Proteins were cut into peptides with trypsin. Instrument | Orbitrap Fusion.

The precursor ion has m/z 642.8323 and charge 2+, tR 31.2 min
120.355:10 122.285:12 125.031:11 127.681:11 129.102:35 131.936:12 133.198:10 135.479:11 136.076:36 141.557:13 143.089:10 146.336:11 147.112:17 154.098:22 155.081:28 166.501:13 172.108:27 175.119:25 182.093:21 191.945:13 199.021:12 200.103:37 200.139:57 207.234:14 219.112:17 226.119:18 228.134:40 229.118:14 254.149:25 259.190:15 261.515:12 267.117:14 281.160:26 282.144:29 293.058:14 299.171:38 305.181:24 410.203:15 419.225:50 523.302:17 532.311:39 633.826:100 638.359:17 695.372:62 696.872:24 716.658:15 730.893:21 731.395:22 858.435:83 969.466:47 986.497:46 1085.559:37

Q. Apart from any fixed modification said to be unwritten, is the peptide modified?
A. Modifications to report: none.

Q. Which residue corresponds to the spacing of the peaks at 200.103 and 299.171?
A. The gap equals 99.068 and corresponds to valine (V), which has a residue mass of 99.068.

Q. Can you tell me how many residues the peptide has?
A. It has 11 residues.

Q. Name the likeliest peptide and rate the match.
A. QAVQYYLNGTK (99%)

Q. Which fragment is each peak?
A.
m/z 633.826: precursor-H2O++
m/z 858.435: y7
m/z 695.372: y6
m/z 200.139: int VQ-CO
m/z 419.225: y4
m/z 969.466: y8-NH3
m/z 986.497: y8
m/z 228.134: int VQ
m/z 532.311: y5
m/z 299.171: b3
m/z 200.103: b2
m/z 1085.559: y9
m/z 136.076: imm(Y)
m/z 129.102: y1-H2O
m/z 282.144: b3-NH3
m/z 172.108: a2
m/z 281.160: b3-H2O
m/z 305.181: y3
m/z 182.093: b2-H2O
m/z 147.112: y1
m/z 410.203: b4-NH3

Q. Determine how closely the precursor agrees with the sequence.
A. The computed m/z is 642.8328; the error is therefore -0.7 ppm.

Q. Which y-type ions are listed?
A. y1, y3, y4, y5, y6, y7, y8 and y9.